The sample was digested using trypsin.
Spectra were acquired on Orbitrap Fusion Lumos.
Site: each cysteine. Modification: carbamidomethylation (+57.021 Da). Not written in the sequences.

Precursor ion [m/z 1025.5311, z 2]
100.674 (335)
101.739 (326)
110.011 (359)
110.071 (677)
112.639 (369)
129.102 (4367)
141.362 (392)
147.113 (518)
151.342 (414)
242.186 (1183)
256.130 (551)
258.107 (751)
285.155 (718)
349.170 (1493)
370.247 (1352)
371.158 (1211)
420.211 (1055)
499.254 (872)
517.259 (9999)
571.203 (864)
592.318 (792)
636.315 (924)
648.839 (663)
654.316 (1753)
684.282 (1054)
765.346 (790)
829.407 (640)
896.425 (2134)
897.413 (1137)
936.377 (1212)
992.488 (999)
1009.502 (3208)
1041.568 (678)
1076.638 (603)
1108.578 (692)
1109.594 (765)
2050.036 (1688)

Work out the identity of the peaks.
147.113 y(1) +K, 349.170 y(3) +SD, 420.211 y(4) +A, 517.259 y(5) +P, 654.316 y(6) +H, 896.425 y(8) +NQ, 1009.502 y(9) +L, 1108.578 y(10) +V, 242.186 b(2) +LK, 370.247 b(3) +Q, 829.407 b(7), 1041.568 b(9) +LV, 129.102 y(1)-H2O, 499.254 y(5)-H2O, 636.315 y(6)-H2O, 765.346 y(7)-NH3, 992.488 y(9)-NH3, 256.130 int. PAS, 258.107 int. QE, 371.158 int. PASD, 110.071 imm(H)

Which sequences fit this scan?
LKQESDQLVLNQHPASDK, probability 0.99

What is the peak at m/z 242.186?
The ion b(2) accounts for m/z 242.186: the first 2 residues (LK), charge 1+.